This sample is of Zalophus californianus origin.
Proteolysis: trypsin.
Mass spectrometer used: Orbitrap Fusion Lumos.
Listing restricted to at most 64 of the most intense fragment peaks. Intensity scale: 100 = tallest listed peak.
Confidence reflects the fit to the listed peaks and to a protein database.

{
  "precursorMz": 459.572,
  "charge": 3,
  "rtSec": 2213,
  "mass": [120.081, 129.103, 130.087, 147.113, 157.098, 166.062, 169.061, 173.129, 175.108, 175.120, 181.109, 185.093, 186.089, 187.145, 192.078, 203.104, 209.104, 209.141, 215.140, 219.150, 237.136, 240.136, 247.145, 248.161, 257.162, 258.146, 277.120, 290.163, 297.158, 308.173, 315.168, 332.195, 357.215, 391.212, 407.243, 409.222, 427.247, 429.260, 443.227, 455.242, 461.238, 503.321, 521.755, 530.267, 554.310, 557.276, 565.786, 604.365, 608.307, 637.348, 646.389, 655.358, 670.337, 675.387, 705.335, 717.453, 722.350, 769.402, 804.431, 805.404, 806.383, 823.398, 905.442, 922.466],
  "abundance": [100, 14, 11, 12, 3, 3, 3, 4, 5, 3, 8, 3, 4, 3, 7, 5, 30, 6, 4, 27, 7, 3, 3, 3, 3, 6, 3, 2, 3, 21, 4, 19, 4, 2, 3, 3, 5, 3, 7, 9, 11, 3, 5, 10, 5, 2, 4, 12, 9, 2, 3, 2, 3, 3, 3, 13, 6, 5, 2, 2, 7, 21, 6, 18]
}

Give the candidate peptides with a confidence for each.
* FVAHVTNFEGQK	very high

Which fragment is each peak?
120.081 is imm F | 209.104 is internal-AH | 219.150 is a2 | 308.173 is internal-VAH | 823.398 is y7 | 332.195 is y3 | 922.466 is y8 | 129.103 is y1-H2O | 147.113 is y1 | 461.238 is y4 | 130.087 is y1-NH3 | 530.267 is y9 2+ | 455.242 is b4 | 608.307 is y5 | 181.109 is internal-AH-CO | 443.227 is y4-H2O | 237.136 is internal-HV | 722.350 is y6 | 905.442 is y8-NH3 | 258.146 is y2-NH3 | 209.141 is internal-HV-CO | 769.402 is b7 | 521.755 is y9-NH3 2+ | 427.247 is a4 | 554.310 is b5 | 315.168 is y3-NH3 | 565.786 is y10 2+ | 186.089 is internal-GQ | 247.145 is b2 | 277.120 is internal-FE | 407.243 is internal-VAHV | 409.222 is internal-AHVT | 257.162 is y2-H2O | 655.358 is b6 | 557.276 is y10-NH3 2+ | 637.348 is b6-H2O